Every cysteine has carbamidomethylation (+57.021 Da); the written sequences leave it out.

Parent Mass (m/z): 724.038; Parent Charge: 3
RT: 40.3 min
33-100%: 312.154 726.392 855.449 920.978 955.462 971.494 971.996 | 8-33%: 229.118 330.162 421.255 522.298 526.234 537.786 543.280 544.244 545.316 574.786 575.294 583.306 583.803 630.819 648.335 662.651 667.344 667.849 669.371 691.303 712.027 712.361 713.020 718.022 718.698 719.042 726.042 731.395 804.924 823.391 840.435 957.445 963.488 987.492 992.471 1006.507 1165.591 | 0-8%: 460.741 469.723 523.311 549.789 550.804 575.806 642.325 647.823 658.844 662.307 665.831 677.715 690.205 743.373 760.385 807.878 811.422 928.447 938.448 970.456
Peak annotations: 229.118 [b(2)], 312.154 [b(3)-18], 330.162 [b(3)], 421.255 [y(3)], 469.723 [y(8)-17^2], 522.298 [y(4)], 543.280 [b(10)-17^2], 544.244 [b(5)-18], 574.786 [y(10)-17^2], 583.306 [y(10)^2], 583.803 [y(10)^2 isotope], 658.844 [y(12)-17^2], 665.831 [b(12)^2], 667.344 [y(12)^2], 669.371 [y(5)], 691.303 [b(6)-18], 718.022 [precursor-18^3], 726.392 [y(6)], 731.395 [y(13)^2], 804.924 [y(14)^2], 840.435 [y(7)], 855.449 [y(15)^2], 920.978 [y(16)^2], 938.448 [y(8)-17], 955.462 [y(8)], 971.494 [y(17)^2], 971.996 [y(17)^2 isotope], 987.492 [b(9)-18], 1165.591 [y(10)]
Sequences that fit:
1. EVTMTFKPAPIN[Deamidated]NGFTFVR (0.70)
2. EVTMTFKPAPINN[Deamidated]GFTFVR (0.25)
Measured neutral mass: 2169.092 Da

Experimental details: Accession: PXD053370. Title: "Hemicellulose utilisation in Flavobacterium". Taxonomy: Flavobacterium sp. F52. Sample conditions: material: whole cells; medium: minimal A medium with glucose. The protein sample was treated with trypsin for digestion. The instrument used was Orbitrap Fusion.